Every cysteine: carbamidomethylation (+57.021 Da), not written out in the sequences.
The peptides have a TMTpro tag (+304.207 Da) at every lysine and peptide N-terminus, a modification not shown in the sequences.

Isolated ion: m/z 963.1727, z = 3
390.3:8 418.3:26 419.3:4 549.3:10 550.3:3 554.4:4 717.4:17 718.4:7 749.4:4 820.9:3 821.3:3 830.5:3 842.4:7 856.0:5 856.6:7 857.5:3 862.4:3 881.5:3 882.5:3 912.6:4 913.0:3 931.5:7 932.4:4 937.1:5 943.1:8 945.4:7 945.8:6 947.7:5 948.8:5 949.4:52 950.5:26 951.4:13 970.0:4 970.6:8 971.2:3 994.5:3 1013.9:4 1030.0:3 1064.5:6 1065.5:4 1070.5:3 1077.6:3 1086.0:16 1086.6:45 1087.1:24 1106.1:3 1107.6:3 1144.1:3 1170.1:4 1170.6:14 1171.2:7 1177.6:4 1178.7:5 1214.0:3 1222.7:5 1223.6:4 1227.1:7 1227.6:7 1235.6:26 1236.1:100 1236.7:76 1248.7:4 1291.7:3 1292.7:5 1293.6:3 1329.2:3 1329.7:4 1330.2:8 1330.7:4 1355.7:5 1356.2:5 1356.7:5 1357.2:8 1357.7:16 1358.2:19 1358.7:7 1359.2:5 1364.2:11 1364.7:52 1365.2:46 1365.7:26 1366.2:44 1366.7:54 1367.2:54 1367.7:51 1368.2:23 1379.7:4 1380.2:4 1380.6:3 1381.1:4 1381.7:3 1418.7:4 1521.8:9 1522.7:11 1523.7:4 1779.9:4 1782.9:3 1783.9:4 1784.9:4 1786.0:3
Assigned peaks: no ion series assigned
ID: unidentified
Precursor neutral mass: 2886.496 Da

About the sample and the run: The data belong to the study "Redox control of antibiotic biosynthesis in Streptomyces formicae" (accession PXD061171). Sample species: Streptomyces formicae. Recorded for this sample: material: whole-cell biomass; medium: SFM agar; time: 5 days growth. The protease here was trypsin. MS instrument: Orbitrap Eclipse | fragmentation: CID. Expect fragment mass errors of up to 0.5 m/z.